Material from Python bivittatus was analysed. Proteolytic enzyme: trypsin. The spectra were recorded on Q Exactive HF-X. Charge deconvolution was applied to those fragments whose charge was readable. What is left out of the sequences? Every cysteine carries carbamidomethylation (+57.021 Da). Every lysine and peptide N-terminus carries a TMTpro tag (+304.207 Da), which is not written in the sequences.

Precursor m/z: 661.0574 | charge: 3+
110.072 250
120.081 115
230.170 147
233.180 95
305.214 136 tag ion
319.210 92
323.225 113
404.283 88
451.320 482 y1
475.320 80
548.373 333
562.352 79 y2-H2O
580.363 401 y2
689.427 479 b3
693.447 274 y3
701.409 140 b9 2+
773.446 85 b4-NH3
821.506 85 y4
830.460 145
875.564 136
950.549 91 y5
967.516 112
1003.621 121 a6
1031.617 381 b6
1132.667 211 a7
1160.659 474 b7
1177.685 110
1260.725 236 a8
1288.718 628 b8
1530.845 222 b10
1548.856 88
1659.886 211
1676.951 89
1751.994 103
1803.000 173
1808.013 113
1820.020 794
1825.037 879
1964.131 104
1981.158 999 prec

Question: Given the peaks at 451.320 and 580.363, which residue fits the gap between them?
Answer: Delta = 129.043; match: glutamate (E) (residue mass 129.043).

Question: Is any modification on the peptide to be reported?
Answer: No modifications to list.

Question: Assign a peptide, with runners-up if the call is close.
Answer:
#1 RLDTIQEQLEK [99%]